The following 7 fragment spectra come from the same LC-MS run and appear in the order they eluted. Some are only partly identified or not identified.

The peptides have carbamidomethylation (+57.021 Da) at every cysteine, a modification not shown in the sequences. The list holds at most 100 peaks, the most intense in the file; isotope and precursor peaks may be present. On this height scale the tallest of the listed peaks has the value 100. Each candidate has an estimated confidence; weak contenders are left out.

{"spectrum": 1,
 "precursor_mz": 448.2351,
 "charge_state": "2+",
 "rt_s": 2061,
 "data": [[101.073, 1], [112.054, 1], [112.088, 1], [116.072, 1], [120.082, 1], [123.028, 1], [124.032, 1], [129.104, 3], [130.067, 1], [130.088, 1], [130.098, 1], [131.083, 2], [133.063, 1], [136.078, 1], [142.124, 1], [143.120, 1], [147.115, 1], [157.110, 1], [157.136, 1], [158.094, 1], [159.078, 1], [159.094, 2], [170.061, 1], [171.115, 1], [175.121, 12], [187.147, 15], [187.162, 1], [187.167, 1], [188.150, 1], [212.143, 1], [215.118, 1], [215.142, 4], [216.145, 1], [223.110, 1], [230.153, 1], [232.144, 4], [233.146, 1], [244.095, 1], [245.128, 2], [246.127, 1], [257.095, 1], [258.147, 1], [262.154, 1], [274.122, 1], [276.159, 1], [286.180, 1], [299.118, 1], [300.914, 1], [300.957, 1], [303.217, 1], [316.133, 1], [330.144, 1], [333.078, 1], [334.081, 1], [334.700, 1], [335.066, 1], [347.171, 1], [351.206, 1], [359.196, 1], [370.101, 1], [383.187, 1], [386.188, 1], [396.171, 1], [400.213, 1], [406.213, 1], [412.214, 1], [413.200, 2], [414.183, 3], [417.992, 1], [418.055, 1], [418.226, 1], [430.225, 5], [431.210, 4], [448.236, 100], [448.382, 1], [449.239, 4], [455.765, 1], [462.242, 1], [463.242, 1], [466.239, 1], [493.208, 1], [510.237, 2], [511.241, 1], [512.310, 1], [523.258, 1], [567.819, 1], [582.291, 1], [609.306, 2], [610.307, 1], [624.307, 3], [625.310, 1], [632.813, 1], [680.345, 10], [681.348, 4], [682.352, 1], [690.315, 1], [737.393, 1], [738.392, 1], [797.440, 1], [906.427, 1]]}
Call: SAITGDGFK - 90%
Molecular formula: C39H62N10O14; Cleavages seen: 6 of 8
Annotation: 147.115: y1 | 351.206: y3 | 466.239: y4 | 523.258: y5 | 624.307: y6 | 737.393: y7 | 159.078: b2 | 129.104: y1-H2O | 130.088: y1-NH3 | 131.083: a2 | 448.236: parent(2+) | 120.082: Imm-F | 625.310: y6+i | 738.392: y7+i

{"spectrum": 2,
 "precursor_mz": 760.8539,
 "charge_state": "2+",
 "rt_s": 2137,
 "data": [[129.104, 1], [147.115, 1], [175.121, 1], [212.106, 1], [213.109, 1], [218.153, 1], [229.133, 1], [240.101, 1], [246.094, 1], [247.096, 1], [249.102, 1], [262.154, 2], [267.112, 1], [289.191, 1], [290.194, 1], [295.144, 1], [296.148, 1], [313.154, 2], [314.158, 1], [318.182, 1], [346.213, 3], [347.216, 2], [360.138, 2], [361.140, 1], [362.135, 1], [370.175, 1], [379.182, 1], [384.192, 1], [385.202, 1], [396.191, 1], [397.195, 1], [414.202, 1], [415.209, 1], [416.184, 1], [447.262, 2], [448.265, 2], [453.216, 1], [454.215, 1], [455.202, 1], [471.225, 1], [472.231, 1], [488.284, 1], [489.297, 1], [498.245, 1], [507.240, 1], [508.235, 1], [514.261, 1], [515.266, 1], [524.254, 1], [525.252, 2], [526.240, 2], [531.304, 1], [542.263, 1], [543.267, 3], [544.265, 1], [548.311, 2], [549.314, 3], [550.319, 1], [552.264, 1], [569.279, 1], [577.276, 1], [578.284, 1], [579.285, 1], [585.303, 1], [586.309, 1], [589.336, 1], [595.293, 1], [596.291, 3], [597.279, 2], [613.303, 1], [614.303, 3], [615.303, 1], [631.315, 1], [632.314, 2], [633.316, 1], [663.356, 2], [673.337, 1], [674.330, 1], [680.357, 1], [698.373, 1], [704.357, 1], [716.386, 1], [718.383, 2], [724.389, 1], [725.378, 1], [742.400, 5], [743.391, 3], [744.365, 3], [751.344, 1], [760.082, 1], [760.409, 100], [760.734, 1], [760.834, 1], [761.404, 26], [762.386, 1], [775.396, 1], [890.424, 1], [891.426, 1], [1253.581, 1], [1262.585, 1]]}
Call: EQGSDIDAACGQLR with an M+1 precursor - 70%
Annotation: 175.121: y1 | 704.357: y6 | 775.396: y7 | 890.424: y8 | 1262.585: y12 | 240.101: b2-H2O | 751.344: parent-H2O(2+) | 891.426: y8+i

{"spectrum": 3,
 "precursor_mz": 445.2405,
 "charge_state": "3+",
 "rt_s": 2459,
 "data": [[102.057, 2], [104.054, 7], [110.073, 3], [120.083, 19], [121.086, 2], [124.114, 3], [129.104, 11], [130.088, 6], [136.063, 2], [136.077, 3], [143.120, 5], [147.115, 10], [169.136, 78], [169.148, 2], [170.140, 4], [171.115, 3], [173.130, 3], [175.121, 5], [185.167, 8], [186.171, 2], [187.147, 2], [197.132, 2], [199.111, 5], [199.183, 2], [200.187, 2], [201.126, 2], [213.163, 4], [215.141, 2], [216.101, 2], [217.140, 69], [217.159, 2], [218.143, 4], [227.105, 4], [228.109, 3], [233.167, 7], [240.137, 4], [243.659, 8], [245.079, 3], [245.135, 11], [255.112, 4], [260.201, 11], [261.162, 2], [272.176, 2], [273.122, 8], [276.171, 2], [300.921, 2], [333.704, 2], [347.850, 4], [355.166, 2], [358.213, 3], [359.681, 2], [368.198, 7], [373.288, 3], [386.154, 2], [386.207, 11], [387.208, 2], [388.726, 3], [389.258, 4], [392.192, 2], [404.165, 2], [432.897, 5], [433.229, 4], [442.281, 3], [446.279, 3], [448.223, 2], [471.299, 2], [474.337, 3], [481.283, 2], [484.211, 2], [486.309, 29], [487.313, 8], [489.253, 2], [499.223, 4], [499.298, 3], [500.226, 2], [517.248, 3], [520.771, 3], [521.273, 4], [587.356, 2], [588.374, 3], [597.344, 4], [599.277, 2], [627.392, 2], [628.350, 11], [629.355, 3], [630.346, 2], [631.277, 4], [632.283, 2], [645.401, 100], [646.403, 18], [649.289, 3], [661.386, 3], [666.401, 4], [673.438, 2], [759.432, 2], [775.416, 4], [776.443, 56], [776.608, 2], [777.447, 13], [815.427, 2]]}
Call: EKDEFPTPLTR with an M+1 precursor - 90%
Molecular formula: C59H93N15O20; Cleavages seen: 6 of 10
Annotation: 175.121: y1 | 276.171: y2 | 389.258: y3 | 486.309: y4 | 243.659: y4(2+) | 587.356: y5 | 649.289: b5 | 666.401: y6-H2O | 333.704: y6-H2O(2+) | 240.137: b2-H2O | 355.166: b3-H2O | 484.211: b4-H2O | 631.277: b5-H2O | 102.057: a1 | 120.083: Imm-F | 121.086: Imm-F+i | 487.313: y4+i | 632.283: b5-H2O+i

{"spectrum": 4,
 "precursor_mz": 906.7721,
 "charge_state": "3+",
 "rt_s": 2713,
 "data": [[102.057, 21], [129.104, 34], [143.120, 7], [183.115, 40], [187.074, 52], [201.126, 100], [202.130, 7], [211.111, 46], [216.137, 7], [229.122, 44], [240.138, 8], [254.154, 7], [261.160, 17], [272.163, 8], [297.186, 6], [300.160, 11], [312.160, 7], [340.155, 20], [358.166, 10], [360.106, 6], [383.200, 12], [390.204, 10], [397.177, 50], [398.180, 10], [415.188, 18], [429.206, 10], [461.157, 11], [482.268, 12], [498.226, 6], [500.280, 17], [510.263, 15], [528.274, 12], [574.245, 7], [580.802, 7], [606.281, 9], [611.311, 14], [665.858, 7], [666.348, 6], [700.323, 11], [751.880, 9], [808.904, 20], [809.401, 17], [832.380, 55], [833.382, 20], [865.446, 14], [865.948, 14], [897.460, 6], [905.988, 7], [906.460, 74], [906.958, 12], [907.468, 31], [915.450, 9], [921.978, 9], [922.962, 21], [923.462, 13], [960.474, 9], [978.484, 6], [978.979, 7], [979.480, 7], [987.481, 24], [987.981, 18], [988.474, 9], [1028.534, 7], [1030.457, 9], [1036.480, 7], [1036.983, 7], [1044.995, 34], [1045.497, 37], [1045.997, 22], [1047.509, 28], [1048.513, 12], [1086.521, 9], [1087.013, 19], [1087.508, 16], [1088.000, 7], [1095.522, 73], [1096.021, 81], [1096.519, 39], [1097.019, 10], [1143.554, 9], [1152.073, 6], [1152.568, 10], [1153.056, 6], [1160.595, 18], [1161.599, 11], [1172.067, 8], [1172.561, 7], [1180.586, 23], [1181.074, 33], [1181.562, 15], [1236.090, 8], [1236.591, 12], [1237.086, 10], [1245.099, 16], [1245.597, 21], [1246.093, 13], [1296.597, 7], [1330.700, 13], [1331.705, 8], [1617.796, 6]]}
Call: EVEGLTDEDINGDGIISKPESEEKN with an M+1 precursor - 99%
Molecular formula: C112H181N29O49; Cleavages seen: 18 of 24
Annotation: 261.160: y2 | 390.204: y3 | 606.281: y5 | 832.380: y7 | 960.474: y8 | 1047.509: y9 | 1160.595: y10 | 580.802: y10(2+) | 1330.700: y12 | 665.858: y12(2+) | 751.880: y14(2+) | 808.904: y15(2+) | 865.446: y16(2+) | 922.962: y17(2+) | 987.481: y18(2+) | 1044.995: y19(2+) | 1095.522: y20(2+) | 1152.073: y21(2+) | 1180.586: y22(2+) | 1245.099: y23(2+) | 229.122: b2 | 358.166: b3 | 415.188: b4 | 528.274: b5 | 978.484: y18-H2O(2+) | 1036.480: y19-NH3(2+) | 1086.521: y20-H2O(2+) | 1087.013: y20-NH3(2+) | 1172.067: y22-NH3(2+) | 1236.090: y23-H2O(2+) | 211.111: b2-H2O | 340.155: b3-H2O | 397.177: b4-H2O | 510.263: b5-H2O | 611.311: b6-H2O | 102.057: a1 | 201.126: a2 | 500.280: a5 | 187.074: int EG | 216.137: int SK | 254.154: int GLT-H2O | 272.163: int GLT | 300.160: int EGL | 360.106: int DED | 461.157: int TDED | 700.323: int PESEEK | 202.130: a2+i | 398.180: b4-H2O+i | 809.401: y15(2+)+i | 833.382: y7+i | 865.948: y16(2+)+i | 923.462: y17(2+)+i | 978.979: y18-H2O(2+)+i | 979.480: y18-H2O(2+)+2i | 987.981: y18(2+)+i | 1036.983: y19-NH3(2+)+i | 1045.497: y19(2+)+i | 1045.997: y19(2+)+2i | 1048.513: y9+i | 1087.508: y20-NH3(2+)+i | 1096.021: y20(2+)+i | 1096.519: y20(2+)+2i | 1097.019: y20(2+)+3i | 1152.568: y21(2+)+i | 1161.599: y10+i | 1172.561: y22-NH3(2+)+i | 1236.591: y23-H2O(2+)+i | 1237.086: y23-H2O(2+)+2i | 1245.597: y23(2+)+i | 1246.093: y23(2+)+2i | 1331.705: y12+i

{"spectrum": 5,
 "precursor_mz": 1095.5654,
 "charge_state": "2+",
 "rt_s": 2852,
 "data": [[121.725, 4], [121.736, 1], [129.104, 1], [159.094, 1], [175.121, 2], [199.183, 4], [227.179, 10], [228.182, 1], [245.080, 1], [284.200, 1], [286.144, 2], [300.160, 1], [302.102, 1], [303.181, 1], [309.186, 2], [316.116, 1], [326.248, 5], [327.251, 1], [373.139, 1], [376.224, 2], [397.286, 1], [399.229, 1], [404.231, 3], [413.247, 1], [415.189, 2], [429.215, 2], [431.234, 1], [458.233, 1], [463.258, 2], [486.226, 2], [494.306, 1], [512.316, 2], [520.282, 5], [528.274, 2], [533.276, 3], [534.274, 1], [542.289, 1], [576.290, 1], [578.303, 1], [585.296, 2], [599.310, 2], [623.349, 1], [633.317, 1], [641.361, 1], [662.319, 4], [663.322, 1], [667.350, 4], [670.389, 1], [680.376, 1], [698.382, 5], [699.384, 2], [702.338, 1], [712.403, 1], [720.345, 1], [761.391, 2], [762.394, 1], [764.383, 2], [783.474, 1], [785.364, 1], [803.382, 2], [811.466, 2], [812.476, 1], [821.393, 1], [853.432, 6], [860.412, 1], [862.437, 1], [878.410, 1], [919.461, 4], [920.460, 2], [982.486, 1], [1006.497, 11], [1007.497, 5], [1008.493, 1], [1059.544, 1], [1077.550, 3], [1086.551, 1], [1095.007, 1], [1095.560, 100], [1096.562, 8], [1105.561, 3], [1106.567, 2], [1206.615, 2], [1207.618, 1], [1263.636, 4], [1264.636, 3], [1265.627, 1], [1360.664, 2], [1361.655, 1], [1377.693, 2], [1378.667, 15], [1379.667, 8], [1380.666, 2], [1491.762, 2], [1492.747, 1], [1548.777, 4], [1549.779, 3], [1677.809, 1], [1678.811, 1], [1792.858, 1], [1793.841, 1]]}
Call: ILVADEGIN(deam)GTVSGTVEETQR with an M+1 precursor - 90%
Molecular formula: C91H153N25O37; Cleavages seen: 19 of 20; Protein match: tRNA uridine(34) hydroxylase (trhO, A0A2R8A1M9); Species: Carnobacterium divergens
Annotation: 175.121: y1 | 303.181: y2 | 404.231: y3 | 533.276: y4 | 662.319: y5 | 761.391: y6 | 862.437: y7 | 919.461: y8 | 1006.497: y9 | 1105.561: y10 | 1206.615: y11 | 1263.636: y12 | 1378.667: y13 | 1491.762: y14 | 1548.777: y15 | 1677.809: y16 | 1792.858: y17 | 227.179: b2 | 326.248: b3 | 397.286: b4 | 512.316: b5 | 641.361: b6 | 698.382: b7 | 811.466: b8 | 1360.664: y13-H2O | 494.306: b5-H2O | 623.349: b6-H2O | 680.376: b7-H2O | 199.183: a2 | 670.389: a7 | 783.474: a8 | 1086.551: parent-NH3(2+) | 245.080: int DE | 284.200: int LVA | 286.144: int VAD | 300.160: int EGI | 302.102: int DEG | 316.116: int ADE | 373.139: int ADEG | 399.229: int LVAD | 415.189: int VADE | 228.182: b2+i | 327.251: b3+i | 534.274: y4+i | 663.322: y5+i | 699.384: b7+i | 762.394: y6+i | 812.476: b8+i | 920.460: y8+i | 1007.497: y9+i | 1008.493: y9+2i | 1106.567: y10+i | 1207.618: y11+i | 1264.636: y12+i | 1379.667: y13+i | 1380.666: y13+2i | 1549.779: y15+i | 1678.811: y16+i

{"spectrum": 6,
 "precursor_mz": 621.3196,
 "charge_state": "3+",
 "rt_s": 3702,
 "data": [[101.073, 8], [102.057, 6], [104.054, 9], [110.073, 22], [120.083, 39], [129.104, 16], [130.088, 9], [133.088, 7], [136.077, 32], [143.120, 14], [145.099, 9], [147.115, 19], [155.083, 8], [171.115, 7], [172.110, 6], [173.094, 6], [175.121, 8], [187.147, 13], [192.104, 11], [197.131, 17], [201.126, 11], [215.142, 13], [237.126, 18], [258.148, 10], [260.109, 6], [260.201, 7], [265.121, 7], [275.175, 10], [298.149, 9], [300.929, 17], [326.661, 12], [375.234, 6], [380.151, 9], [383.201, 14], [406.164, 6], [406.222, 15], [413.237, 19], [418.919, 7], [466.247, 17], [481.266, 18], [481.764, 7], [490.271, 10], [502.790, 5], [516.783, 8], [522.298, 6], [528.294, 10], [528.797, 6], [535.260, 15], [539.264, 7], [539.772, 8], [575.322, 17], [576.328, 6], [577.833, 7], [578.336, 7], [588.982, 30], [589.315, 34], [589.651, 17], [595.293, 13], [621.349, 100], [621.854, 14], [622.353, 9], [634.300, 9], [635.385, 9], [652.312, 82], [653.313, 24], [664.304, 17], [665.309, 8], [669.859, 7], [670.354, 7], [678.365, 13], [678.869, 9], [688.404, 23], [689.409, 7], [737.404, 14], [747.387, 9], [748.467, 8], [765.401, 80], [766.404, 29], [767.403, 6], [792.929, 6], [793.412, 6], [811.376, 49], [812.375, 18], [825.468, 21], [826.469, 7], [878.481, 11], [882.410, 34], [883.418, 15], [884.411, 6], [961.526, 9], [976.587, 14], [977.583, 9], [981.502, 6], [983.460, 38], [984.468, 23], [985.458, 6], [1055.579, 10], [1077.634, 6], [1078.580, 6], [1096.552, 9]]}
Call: HGATVEGILTAFEEMQK with an M+1 precursor - 99%
Molecular formula: C81H129N21O27S; Cleavages seen: 12 of 16; Protein match: DegV family protein (CKN69_00310, A0A2R7ZY11); Species: Carnobacterium divergens
Annotation: 147.115: y1 | 275.175: y2 | 406.222: y3 | 535.260: y4 | 664.304: y5 | 811.376: y6 | 882.410: y7 | 983.460: y8 | 1096.552: y9 | 466.247: b5 | 595.293: b6 | 298.149: b6(2+) | 652.312: b7 | 326.661: b7(2+) | 765.401: b8 | 383.201: b8(2+) | 878.481: b9 | 490.271: b10(2+) | 129.104: y1-H2O | 130.088: y1-NH3 | 258.148: y2-NH3 | 539.772: y9-H2O(2+) | 634.300: b7-H2O | 747.387: b8-H2O | 961.526: b10-H2O | 481.266: b10-H2O(2+) | 516.783: b11-H2O(2+) | 737.404: a8 | 143.120: int GI-CO | 145.099: int AT-CO | 155.083: int AT-H2O | 171.115: int GI | 173.094: int AT | 187.147: int LT-CO | 197.131: int LT-H2O | 201.126: int TV | 215.142: int LT | 260.109: int MQ | 406.164: int FEE | 101.073: Imm-Q | 102.057: Imm-E | 104.054: Imm-M | 110.073: Imm-H | 120.083: Imm-F | 481.764: b10-H2O(2+)+i | 653.313: b7+i | 665.309: y5+i | 766.404: b8+i | 767.403: b8+2i | 812.375: y6+i | 883.418: y7+i | 984.468: y8+i

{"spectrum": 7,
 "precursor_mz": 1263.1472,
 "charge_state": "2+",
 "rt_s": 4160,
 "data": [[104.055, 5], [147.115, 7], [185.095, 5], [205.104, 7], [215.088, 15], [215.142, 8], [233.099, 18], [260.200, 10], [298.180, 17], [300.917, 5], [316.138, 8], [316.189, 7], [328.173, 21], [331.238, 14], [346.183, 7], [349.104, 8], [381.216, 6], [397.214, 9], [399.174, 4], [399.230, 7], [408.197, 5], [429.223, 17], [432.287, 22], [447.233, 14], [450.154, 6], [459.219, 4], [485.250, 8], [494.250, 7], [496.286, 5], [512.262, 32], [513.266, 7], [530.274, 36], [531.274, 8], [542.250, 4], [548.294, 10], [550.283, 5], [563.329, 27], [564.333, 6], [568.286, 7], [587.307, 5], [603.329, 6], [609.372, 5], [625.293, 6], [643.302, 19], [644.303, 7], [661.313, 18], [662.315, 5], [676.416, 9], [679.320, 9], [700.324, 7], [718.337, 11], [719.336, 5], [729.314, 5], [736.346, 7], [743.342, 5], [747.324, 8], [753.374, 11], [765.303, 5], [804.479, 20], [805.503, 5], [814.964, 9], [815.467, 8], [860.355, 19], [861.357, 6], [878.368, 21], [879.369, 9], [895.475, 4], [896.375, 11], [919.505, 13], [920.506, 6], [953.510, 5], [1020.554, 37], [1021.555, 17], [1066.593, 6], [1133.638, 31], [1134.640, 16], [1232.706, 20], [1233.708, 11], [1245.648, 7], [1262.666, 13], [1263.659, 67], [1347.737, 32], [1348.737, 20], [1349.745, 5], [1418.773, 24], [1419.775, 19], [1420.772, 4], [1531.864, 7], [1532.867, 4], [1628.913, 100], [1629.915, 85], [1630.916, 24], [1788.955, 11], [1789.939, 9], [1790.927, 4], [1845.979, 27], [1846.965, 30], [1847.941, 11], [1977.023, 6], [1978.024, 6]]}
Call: MTLTTMGCPLADVITDQIMTALK with an M+1 precursor - 99%
Molecular formula: C107H186N26O35S4; Cleavages seen: 21 of 22; Protein match: DUF59 domain-containing protein (CKN69_10670, A0A2R8A0K3); Species: Carnobacterium divergens
Annotation: 147.115: y1 | 260.200: y2 | 331.238: y3 | 432.287: y4 | 563.329: y5 | 676.416: y6 | 804.479: y7 | 919.505: y8 | 1020.554: y9 | 1133.638: y10 | 1232.706: y11 | 1347.737: y12 | 1418.773: y13 | 1531.864: y14 | 1628.913: y15 | 814.964: y15(2+) | 1788.955: y16 | 1845.979: y17 | 1977.023: y18 | 233.099: b2 | 346.183: b3 | 447.233: b4 | 679.320: b6 | 736.346: b7 | 896.375: b8 | 215.088: b2-H2O | 328.173: b3-H2O | 429.223: b4-H2O | 530.274: b5-H2O | 661.313: b6-H2O | 718.337: b7-H2O | 878.368: b8-H2O | 205.104: a2 | 215.142: int TL | 298.180: int TLT-H2O | 316.189: int TLT | 349.104: int MGC | 397.214: int PLAD | 399.230: int LADV | 450.154: int TMGC | 496.286: int PLADV | 609.372: int PLADVI | 104.055: Imm-M | 531.274: b5-H2O+i | 564.333: y5+i | 662.315: b6-H2O+i | 719.336: b7-H2O+i | 815.467: y15(2+)+i | 879.369: b8-H2O+i | 920.506: y8+i | 1021.555: y9+i | 1134.640: y10+i | 1233.708: y11+i | 1348.737: y12+i | 1349.745: y12+2i | 1419.775: y13+i | 1420.772: y13+2i | 1532.867: y14+i | 1629.915: y15+i | 1630.916: y15+2i | 1978.024: y18+i

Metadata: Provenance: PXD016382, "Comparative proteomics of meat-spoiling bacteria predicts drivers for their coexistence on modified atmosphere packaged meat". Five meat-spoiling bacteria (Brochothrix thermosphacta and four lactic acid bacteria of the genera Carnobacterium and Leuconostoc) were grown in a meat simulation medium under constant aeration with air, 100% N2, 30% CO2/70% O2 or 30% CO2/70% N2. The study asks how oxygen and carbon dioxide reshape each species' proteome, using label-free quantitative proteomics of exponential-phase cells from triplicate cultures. Sample conditions: material: bacterial cells; medium: meat simulation medium; time: exponential growth phase. The enzyme used for digestion was trypsin. The instrument in this experiment was Q Exactive HF-X; ions were fragmented by HCD.